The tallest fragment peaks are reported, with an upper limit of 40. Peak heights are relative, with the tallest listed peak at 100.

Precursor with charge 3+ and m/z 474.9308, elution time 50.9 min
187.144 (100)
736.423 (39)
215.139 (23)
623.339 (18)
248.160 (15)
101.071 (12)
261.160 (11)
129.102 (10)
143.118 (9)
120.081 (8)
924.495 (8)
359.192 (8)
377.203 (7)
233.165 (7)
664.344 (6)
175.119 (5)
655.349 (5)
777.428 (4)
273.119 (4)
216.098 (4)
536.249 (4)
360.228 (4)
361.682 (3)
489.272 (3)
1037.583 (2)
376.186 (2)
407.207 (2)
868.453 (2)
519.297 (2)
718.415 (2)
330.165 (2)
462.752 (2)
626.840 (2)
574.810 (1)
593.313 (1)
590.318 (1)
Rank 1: LGSQIFIKEMTR
Estimated probability: 0.99
Explained intensity: 21%
Bond coverage: 9 of 11
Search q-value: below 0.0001
Protein's organism: Mus musculus
Order taken from the database: S3-Q4, M10-T11
Fragment annotation:
ion	m/z
immonium Q	101.071
immonium F	120.081
a2	143.118
y1	175.119
y3	407.207
y7^2+	462.752
y8^2+	519.297
y4	536.249
y9-NH3^2+	574.810
y10^2+	626.840
y11^2+	655.349
y5	664.344
y6	777.428
y7	924.495
y8	1037.583

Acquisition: The sample was obtained from Mus musculus. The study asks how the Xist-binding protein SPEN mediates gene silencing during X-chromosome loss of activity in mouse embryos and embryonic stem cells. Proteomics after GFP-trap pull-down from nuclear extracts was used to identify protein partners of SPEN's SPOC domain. Sample conditions: material: nuclear extract; extract: GFP-trap immunoprecipitate. Cleaved with trypsin. Spectra were recorded on Q Exactive HF-X using HCD fragmentation.